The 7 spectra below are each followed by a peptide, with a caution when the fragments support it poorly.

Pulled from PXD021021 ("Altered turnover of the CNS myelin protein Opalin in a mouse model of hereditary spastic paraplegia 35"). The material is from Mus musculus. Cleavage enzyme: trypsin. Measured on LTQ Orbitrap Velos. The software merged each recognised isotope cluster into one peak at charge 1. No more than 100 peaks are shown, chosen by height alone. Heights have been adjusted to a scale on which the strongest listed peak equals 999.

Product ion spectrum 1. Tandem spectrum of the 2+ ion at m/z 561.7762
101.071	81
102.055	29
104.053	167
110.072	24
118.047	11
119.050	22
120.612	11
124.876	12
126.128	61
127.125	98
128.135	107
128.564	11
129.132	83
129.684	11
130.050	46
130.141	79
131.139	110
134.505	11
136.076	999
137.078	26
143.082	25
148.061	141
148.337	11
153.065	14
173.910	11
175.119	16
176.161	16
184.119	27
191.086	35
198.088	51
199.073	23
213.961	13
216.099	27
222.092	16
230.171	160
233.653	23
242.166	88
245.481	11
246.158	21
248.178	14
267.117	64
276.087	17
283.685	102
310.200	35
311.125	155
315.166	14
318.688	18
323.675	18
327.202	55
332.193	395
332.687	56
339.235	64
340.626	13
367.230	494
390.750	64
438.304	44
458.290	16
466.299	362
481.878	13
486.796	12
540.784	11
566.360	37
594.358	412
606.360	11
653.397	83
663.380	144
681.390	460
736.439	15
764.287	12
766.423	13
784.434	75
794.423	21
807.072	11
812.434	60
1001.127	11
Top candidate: (+229.16)-HVQSMYE
Estimated confidence: probable, 95%
Error: +0.0 ppm | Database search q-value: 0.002 | Termini: one end was not made by the enzyme
Identified fragments: imm(Q) = 101.07; imm(E) = 102.06; imm(M) = 104.05; imm(H) = 110.07; tag reporter = 126.13; tag reporter = 127.13; tag reporter = 128.14; tag reporter = 129.13; y1-H2O = 130.05; tag reporter = 130.14; tag reporter = 131.14; imm(Y) = 136.08; imm(Y) isotope = 137.08; y1 = 148.06; int(QS-H2O) = 198.09; int(QS) = 216.10; whole tag = 230.17; y2 = 311.13; int(VQS) = 315.17; b4-H2O^2 = 332.19; b4-NH3^2 = 332.69; a1 = 339.24; b1 = 367.23; a2 = 438.30; b2 = 466.30; a3 = 566.36; b3 = 594.36; a4 = 653.40; b4-H2O = 663.38; b4 = 681.39; a5 = 784.43; b5-H2O = 794.42; b5 = 812.43

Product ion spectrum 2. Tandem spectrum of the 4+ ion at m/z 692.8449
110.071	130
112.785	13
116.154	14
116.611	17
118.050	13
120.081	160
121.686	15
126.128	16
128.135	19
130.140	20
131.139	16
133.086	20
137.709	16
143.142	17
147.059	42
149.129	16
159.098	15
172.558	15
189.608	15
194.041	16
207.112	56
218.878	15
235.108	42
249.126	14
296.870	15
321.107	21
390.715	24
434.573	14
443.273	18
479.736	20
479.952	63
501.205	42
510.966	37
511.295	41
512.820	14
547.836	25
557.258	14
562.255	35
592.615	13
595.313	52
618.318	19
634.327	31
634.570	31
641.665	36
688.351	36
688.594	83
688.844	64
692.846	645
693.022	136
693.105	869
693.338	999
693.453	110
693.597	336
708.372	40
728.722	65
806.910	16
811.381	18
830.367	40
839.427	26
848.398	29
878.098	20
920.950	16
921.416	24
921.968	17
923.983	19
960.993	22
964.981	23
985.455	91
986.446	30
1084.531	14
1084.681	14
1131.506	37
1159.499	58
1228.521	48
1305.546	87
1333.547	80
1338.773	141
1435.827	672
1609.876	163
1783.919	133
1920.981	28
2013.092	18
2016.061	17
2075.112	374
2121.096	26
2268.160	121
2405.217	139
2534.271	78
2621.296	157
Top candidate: FSEHFSIHC(+71.04)C(+71.04)PPFTFLNSK(+229.16)R
Estimated confidence: secure, 99%
Error: -2.2 ppm | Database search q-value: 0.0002
Identified fragments: imm(H) = 110.07; imm(F) = 120.08; tag reporter = 126.13; tag reporter = 128.14; tag reporter = 130.14; tag reporter = 131.14; a2 = 207.11; b2 = 235.11; int(FT) = 249.13; b4 = 501.21; y7^2 = 547.84; y12^3 = 595.31; parent-H2O^4 = 688.35; parent-NH3^4 = 688.59; parent-NH3^4 isotope = 688.84; parent^4 = 692.85; b7 = 848.40; y13^2 = 960.99; b8 = 985.46; a9 = 1131.51; b9 = 1159.50; a10 = 1305.55; b10 = 1333.55; y9 = 1338.77; y10 = 1435.83; y11 = 1609.88; y12 = 1783.92; y13 = 1920.98; y14-H2O = 2016.06; y15 = 2121.10; y16 = 2268.16; y17 = 2405.22; y18 = 2534.27; y19 = 2621.30

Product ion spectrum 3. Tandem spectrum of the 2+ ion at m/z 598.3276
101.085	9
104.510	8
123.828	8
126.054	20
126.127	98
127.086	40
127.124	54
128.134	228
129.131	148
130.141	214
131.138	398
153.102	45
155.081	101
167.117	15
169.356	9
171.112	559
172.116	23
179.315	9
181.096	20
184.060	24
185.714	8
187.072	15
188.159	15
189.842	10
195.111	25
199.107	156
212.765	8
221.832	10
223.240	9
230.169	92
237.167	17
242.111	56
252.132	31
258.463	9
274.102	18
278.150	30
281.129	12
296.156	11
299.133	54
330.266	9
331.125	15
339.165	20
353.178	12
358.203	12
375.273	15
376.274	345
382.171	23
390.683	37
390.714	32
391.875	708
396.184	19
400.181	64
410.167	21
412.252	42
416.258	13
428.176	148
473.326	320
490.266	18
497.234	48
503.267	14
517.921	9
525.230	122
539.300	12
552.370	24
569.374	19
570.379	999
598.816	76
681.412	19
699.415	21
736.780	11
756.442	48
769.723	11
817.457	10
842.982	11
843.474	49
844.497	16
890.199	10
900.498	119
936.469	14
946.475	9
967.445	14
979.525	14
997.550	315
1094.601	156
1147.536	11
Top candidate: TPPGSGEPPK(+229.16)
Estimated confidence: secure, 99%
Error: -3.4 ppm | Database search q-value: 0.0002
Identified fragments: tag reporter = 126.13; int(PG-CO) = 127.09; tag reporter = 127.12; tag reporter = 128.13; tag reporter = 129.13; tag reporter = 130.14; tag reporter = 131.14; int(PG) = 155.08; int(PP-CO) = 167.12; a2 = 171.11; a2 isotope = 172.12; b2-H2O = 181.10; int(GE) = 187.07; int(PP) = 195.11; b2 = 199.11; whole tag = 230.17; int(PGS) = 242.11; int(PPG) = 252.13; int(SGE) = 274.10; b3-H2O = 278.15; b3 = 296.16; int(PGSG) = 299.13; int(GSGE) = 331.13; int(PPGS) = 339.17; b4 = 353.18; y1 = 376.27; int(PPGSG) = 396.18; int(PGSGE) = 428.18; y2 = 473.33; b6 = 497.23; int(PPGSGE) = 525.23; y3-H2O = 552.37; y3 = 570.38; y4-H2O = 681.41; y4 = 699.42; y5 = 756.44; y6 = 843.47; y7 = 900.50; y8 = 997.55; y9 = 1094.60

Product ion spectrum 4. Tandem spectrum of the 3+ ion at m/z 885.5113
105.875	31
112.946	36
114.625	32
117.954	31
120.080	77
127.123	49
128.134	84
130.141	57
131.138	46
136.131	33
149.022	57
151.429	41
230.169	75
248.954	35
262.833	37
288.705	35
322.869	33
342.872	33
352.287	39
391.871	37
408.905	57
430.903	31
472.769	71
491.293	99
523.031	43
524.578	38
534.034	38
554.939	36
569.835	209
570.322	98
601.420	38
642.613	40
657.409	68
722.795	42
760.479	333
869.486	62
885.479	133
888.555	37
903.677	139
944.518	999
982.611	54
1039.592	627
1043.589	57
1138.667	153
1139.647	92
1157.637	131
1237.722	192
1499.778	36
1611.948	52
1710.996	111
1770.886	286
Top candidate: (+229.16)-NLISPDLGVVFLNVPENLK(+229.16)D
Estimated confidence: probable, 90%
Error: +0.9 ppm | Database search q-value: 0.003 | Termini: one end was not made by the enzyme
Identified fragments: imm(F) = 120.08; tag reporter = 127.12; tag reporter = 128.13; tag reporter = 130.14; tag reporter = 131.14; whole tag = 230.17; y6^2 = 472.77; y2 = 491.29; y8-H2O^2 = 570.32; b4 = 657.41; b6 = 869.49; y6 = 944.52; b8 = 1039.59; y7 = 1043.59; b9 = 1138.67; y8-H2O = 1139.65; y8 = 1157.64; b10 = 1237.72; b13 = 1611.95; b14 = 1711.00

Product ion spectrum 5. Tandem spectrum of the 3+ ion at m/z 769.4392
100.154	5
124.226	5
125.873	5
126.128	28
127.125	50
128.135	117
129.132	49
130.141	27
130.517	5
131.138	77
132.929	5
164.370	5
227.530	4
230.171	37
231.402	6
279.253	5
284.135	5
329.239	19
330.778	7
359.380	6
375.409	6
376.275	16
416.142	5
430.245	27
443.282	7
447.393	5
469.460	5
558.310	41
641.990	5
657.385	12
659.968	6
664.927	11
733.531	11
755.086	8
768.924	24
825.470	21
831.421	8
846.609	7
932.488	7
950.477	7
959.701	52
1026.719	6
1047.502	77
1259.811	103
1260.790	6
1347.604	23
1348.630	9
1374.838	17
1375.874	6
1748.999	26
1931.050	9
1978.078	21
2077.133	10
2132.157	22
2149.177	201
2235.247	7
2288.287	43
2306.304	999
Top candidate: (+229.16)-VNDVC(+71.04)TN(+0.98)GQDLIK(+229.16)K(+229.16)
Estimated confidence: secure, 99%
Error: +1.6 ppm | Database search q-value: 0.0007
Identified fragments: tag reporter = 126.13; tag reporter = 127.13; tag reporter = 128.14; tag reporter = 129.13; tag reporter = 130.14; tag reporter = 131.14; whole tag = 230.17; b1 = 329.24; y1 = 376.28; int(N(+0.98)GQD) = 416.14; b2 = 443.28; b3 = 558.31; b4 = 657.39; y2 = 733.53; y10^2 = 825.47; b5 = 831.42; y3 = 846.61; y4 = 959.70; b7 = 1047.50; y7 = 1259.81; b10 = 1347.60; y8 = 1374.84; y11 = 1749.00; b13 = 1931.05; y13 = 1978.08; parent = 2306.30

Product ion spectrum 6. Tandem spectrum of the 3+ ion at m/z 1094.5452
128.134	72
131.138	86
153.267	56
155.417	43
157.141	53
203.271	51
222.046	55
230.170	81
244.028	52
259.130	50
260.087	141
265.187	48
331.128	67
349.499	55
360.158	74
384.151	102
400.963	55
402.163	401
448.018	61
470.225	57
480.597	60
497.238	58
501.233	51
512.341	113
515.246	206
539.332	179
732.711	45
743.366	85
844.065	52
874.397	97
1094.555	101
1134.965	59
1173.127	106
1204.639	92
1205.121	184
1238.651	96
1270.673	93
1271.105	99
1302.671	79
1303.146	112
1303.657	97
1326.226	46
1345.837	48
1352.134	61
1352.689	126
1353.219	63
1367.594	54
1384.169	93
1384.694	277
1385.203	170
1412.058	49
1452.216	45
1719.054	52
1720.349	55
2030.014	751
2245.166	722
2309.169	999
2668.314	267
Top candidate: SGDAAIVEMVPGK(+229.16)PM(+15.99)C(+71.04)VESFSQYPPLGR
Estimated confidence: uncertain, 55%
Alternative assignments: SGDAAIVEMVP(+15.99)GK(+229.16)PMC(+71.04)VESFSQYPPLGR - outside chance, 30%; other - outside chance, 15%
Same sequence; the site is what is uncertain.
Identified fragments, taking the likeliest candidate: tag reporter = 128.13; tag reporter = 131.14; whole tag = 230.17; b3 = 260.09; b4 = 331.13; int(VEM) = 360.16; b5-H2O = 384.15; b5 = 402.16; b6-H2O = 497.24; int(PGK(+229.16)) = 512.34; b6 = 515.25; y5 = 539.33; b8 = 743.37; b9 = 874.40; parent^3 = 1094.56; y19^2 = 1204.64; y22^2 = 1384.17; y18-CH4SO = 2245.17; y18 = 2309.17; y21 = 2668.31

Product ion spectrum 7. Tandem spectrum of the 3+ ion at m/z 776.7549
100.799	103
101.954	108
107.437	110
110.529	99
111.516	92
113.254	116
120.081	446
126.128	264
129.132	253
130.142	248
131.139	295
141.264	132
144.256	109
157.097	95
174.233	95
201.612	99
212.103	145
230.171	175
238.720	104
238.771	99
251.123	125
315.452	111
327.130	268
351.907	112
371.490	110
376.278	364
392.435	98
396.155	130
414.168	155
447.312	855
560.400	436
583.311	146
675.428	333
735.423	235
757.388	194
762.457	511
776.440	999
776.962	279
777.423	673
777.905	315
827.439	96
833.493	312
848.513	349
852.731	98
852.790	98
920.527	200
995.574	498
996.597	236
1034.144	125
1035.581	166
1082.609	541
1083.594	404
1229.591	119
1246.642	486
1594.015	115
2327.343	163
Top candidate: TK(+229.16)EFLFSPNDSASDIAK(+229.16)
Estimated confidence: secure, 99%
Error: +0.6 ppm | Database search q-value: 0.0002
Identified fragments: imm(F) = 120.08; tag reporter = 126.13; tag reporter = 129.13; tag reporter = 130.14; tag reporter = 131.14; int(PN) = 212.10; whole tag = 230.17; int(PND) = 327.13; y1 = 376.28; y2 = 447.31; y3 = 560.40; y4 = 675.43; b4 = 735.42; y5 = 762.46; y6 = 833.49; b5 = 848.51; y7 = 920.53; b6 = 995.57; b7 = 1082.61; y10 = 1246.64